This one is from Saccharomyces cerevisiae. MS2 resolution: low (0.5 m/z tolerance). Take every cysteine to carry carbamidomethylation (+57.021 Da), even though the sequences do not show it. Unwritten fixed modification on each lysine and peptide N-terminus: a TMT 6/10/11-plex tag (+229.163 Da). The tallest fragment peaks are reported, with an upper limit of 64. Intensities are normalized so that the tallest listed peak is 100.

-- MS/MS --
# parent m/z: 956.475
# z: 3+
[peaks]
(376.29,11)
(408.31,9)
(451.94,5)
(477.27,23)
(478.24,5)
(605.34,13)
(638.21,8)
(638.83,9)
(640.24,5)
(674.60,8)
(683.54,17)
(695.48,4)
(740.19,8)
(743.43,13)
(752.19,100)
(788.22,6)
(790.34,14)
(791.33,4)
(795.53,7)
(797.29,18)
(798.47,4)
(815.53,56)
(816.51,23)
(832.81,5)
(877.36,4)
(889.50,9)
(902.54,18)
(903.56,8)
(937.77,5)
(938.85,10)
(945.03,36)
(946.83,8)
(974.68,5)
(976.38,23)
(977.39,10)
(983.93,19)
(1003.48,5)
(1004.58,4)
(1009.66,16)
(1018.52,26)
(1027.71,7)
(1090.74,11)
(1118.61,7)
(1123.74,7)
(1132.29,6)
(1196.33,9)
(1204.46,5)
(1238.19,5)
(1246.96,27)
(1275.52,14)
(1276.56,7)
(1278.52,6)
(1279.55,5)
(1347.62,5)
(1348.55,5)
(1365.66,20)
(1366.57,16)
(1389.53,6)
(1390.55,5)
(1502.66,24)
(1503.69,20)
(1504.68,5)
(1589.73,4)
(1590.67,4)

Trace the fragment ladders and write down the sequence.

Given a precursor m/z of 956.475 and a charge of 3+, the neutral mass equals 2866.403 Da.

y series, C-terminal residue first, counted from water plus a proton (19.018):
y1 376.29: +357.27 = K(+229.16)
y2 477.27: +100.98 = T
y3 605.34: +128.07 = Q
y5 815.53: +210.19 = a gap that could be L/I + P
y6 902.54: +87.01 = S
y7 1003.48: +100.94 = T
y8 1118.61: +115.13 = D
y9 1278.52: +159.91 = C(+57.02)
y10 1365.66: +87.14 = S
Final y -> MH+: 1501.75 = a gap of unknown composition

For the b series, read from the N-terminus and start from a proton (1.007):
b? 790.34: +789.33 = a gap of unknown composition
b? 877.36: +87.02 = S
b? 976.38: +99.02 = V
b? 1204.46: +228.08 = a gap that could be D + L/I, or E + V, or M + P, or N + N
b? 1275.52: +71.06 = A
b? 1389.53: +114.01 = N
b? 1502.66: +113.13 = L/I
b? 1589.73: +87.07 = S

Reading, N- to C-terminus: [789.33 Da]SV[228.08 Da]ANLSCDTS[210.19 Da]QTK (unresolved stretches are given as masses). L = Leu or Ile.

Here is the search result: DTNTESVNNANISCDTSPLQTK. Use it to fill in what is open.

- (+229.16)-DTNTE: calculated 789.371, observed 789.33
- NN: calculated 228.086, observed 228.08
- PL: calculated 210.137, observed 210.19
Whole peptide: calculated 2866.402 Da, measured 2866.403.

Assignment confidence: 0.99
Ions assigned:
| m/z | ion |
|---|---|
| 376.29 | y1+ |
| 408.31 | y5++ |
| 451.94 | y6++ |
| 477.27 | y2+ |
| 478.24 | y2+ iso1 |
| 605.34 | y3+ |
| 683.54 | y10++ |
| 695.48 | b11++ |
| 752.19 | b12++ |
| 790.34 | b5+ |
| 791.33 | b5+ iso1 |
| 795.53 | b13++ |
| 797.29 | y12++ |
| 815.53 | y5+ |
| 816.51 | y5+ iso1 |
| 877.36 | b6+ |
| 889.50 | y14++ |
| 902.54 | y6+ |
| 903.56 | y6+ iso1 |
| 946.83 | y15++ |
| 976.38 | b7+ |
| 977.39 | b7+ iso1 |
| 983.93 | b16++ |
| 1003.48 | y7+ |
| 1004.58 | y7+ iso1 |
| 1118.61 | y8+ |
| 1196.33 | b20++ |
| 1204.46 | b9+ |
| 1246.96 | b21++ |
| 1275.52 | b10+ |
| 1276.56 | b10+ iso1 |
| 1278.52 | y9+ |
| 1279.55 | y9+ iso1 |
| 1347.62 | y10-H2O+ |
| 1348.55 | y10-H2O+ iso1 |
| 1365.66 | y10+ |
| 1366.57 | y10+ iso1 |
| 1389.53 | b11+ |
| 1390.55 | b11+ iso1 |
| 1502.66 | b12+ |
| 1503.69 | b12+ iso1 |
| 1589.73 | b13+ |
| 1590.67 | b13+ iso1 |